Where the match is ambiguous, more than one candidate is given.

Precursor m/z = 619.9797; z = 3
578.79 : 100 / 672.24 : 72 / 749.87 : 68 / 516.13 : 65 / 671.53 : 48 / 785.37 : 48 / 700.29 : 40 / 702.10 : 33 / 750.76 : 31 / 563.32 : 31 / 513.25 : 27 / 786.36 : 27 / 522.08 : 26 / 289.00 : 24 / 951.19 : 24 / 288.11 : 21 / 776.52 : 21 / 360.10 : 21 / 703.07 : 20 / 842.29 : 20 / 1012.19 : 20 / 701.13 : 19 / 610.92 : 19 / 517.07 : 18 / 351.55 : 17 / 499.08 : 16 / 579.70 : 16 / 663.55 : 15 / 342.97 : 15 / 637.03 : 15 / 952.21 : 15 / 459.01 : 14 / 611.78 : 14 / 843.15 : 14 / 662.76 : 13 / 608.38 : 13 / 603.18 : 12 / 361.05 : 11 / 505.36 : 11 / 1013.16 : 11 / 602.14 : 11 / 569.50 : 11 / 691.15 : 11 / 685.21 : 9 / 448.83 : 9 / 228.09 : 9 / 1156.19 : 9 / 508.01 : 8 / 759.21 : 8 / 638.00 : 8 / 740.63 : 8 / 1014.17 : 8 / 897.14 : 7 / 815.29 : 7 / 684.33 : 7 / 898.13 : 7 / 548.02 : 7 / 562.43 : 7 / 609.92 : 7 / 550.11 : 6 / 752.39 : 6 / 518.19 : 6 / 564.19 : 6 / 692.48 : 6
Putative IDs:
  HETANIETFLWGVANR	almost certain
Molecular formula: C83H124N24O25 | Share of listed intensity explained: 53% | Neutral mass: 1856.917 Da | Residues the ladder does not order: H1-T8
Fragment assignments:
m/z 289.00: y2
m/z 360.10: y3
m/z 459.01: y4
m/z 516.13: y5
m/z 702.10: y6
m/z 351.55: y6^2
m/z 815.29: y7
m/z 448.83: b8^2
m/z 522.08: b9^2
m/z 578.79: b10^2
m/z 672.24: b11^2
m/z 700.29: b12^2
m/z 749.87: b13^2
m/z 785.37: b14^2
m/z 842.29: b15^2
m/z 499.08: y5-17
m/z 684.33: y6-18
m/z 685.21: y6-17
m/z 513.25: b9-18^2
m/z 662.76: b11-18^2
m/z 691.15: b12-18^2
m/z 517.07: y5 M+1

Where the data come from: The digestion used trypsin. How were the ions fragmented? By CID. Expect fragment mass errors of up to 0.5 m/z.